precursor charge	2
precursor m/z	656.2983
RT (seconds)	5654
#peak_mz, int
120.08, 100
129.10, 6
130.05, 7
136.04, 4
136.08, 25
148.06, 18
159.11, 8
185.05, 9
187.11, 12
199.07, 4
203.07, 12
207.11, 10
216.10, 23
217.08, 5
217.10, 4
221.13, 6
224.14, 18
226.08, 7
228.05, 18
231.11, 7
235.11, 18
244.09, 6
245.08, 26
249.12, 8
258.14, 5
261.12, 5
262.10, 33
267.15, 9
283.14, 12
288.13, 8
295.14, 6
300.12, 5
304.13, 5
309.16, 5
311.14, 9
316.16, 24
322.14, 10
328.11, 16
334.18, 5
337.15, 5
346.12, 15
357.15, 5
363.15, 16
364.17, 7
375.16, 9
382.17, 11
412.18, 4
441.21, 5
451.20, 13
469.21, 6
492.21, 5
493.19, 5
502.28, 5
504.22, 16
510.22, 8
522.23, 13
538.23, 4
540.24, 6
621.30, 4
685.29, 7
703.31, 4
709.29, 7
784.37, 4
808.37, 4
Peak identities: 120.08 Imm-F | 130.05 y1-18 | 136.08 Imm-Y | 148.06 y1 | 159.11 a2 | 187.11 b2 | 207.11 int. SF-28 | 216.10 int. TN | 217.10 int. SF-18 | 221.13 int. FT-28 | 231.11 int. FT-18 | 235.11 int. SF | 244.09 y2-18 | 245.08 y2-17 | 249.12 int. FT | 262.10 y2 | 267.15 int. FF-28 | 283.14 int. YF-28 | 295.14 int. FF | 304.13 int. SAY-18 | 311.14 int. YF | 316.16 b3-18 | 322.14 int. SAY | 334.18 b3 | 346.12 y3-17 | 363.15 y3 | 364.17 int. SFF-18 | 382.17 int. SFF | 412.18 int. YFT | 469.21 int. SFFS | 492.21 y4-18 | 493.19 y4-17 | 510.22 y4 | 621.30 b6-18 | 784.37 b7-18
Assignment: VSFFSAYFTNE
How sure: 99%
Other contenders: nothing close
Modified residues: none | Monoisotopic mass: 1310.5819 Da | Error: +0.1 ppm | Backbone bonds with an ion: 6 of 10 | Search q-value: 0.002 | Source protein: Dolichyl-diphosphooligosaccharide--protein glycosyltransferase subunit 1 (OST1, P41543) | Protein positions: 78-88 | Protein's organism: Saccharomyces cerevisiae | Measured neutral mass: 1310.582 Da | Peptide ends: one end was not made by the enzyme

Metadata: The origin of the sample is Saccharomyces cerevisiae. The study compares the two isoforms of the yeast oligosaccharyltransferase complex, containing either Ost3p or Ost6p, purified from engineered strains that express only one isoform. Mass spectrometry of the purified complexes measured glycosylation site occupancy (after EndoH treatment) and site-specific glycan profiles on the complex glycoproteins Stt3p, Wbp1p and Ost1p. Kinetic assays with synthetic peptides and lipid-linked oligosaccharides were done separately by UPLC. The sample: strain: BY4742 derivative; material: purified oligosaccharyltransferase complex; genotype: OST3 complex only (ost6 deletion, OST3 overexpression, OST4-1D4 tag); extract: tryptic peptides, EndoH deglycosylated. Enzymatic digestion was performed using trypsin. Fragmentation was carried out by HCD, with Q Exactive as the instrument.